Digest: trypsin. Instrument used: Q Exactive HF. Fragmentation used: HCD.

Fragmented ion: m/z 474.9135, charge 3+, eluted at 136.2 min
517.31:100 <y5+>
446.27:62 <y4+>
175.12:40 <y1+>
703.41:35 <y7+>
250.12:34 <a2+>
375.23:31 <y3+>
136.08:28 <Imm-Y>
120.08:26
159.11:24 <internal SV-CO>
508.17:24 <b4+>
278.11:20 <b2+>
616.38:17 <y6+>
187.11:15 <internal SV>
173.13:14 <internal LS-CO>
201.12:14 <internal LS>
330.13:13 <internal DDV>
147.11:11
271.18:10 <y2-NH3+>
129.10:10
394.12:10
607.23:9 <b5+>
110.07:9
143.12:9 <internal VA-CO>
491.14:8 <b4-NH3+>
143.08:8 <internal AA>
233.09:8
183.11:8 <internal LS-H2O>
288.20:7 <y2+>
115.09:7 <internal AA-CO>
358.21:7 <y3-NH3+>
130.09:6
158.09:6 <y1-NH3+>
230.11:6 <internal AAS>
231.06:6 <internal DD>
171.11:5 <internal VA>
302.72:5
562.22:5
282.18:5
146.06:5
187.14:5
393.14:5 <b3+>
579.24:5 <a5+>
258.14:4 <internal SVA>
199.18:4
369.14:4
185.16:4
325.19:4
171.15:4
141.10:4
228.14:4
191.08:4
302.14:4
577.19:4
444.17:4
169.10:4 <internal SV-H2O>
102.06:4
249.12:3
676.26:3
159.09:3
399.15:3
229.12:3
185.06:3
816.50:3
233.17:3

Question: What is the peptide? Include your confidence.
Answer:
1) NYDDVLSVAASIR (confident)

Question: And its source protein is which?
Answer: Purine nucleoside phosphorylase (pnp-1, U4PSA1, Caenorhabditis elegans), residues 38 to 50.

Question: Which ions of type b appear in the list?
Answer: b2, b3, b4 and b5.

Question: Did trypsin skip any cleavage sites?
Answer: It has none.

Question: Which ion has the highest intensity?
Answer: The ion at m/z 517.31 is y5+, corresponding to the last 5 residues (AASIR), charge 1+.